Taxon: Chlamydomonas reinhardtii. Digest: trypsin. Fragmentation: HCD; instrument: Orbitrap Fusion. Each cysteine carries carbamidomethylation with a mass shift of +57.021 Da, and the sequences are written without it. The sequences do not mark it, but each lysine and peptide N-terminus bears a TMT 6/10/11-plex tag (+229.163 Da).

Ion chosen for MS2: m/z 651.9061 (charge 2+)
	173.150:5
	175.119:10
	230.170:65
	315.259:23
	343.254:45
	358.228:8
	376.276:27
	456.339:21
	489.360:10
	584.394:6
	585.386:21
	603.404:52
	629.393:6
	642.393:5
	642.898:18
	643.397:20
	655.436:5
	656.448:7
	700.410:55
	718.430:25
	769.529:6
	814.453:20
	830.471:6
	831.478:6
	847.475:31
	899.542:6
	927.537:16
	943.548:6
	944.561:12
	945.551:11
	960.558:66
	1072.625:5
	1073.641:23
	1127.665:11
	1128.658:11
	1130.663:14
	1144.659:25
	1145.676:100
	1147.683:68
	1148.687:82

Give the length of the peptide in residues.
Residue count: 7.

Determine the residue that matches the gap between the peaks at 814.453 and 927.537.
gap=113.084; residue=leucine or isoleucine (L/I); residue mass=113.084

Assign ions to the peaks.
mz,ion
376.28,y1
489.36,y2
603.40,y3
718.43,y4
847.48,y5
960.56,y6
343.25,b1
456.34,b2
585.39,b3
700.41,b4
814.45,b5
927.54,b6
315.26,a1
899.54,a6
642.90,prec-18^2
643.40,prec-17^2
230.17,cleaved tag

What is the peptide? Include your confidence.
ILEDNLK
Confidence in the match: 99%

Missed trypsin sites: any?
No missed cleavages.

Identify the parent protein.
Uncharacterized protein (CHLRE_09g409350v5, A0A2K3DFI2), residues 169 to 175.

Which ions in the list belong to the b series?
b1, b2, b3, b4, b5 and b6.

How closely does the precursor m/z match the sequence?
theoretical_mz=651.9053; error=+1.2 ppm.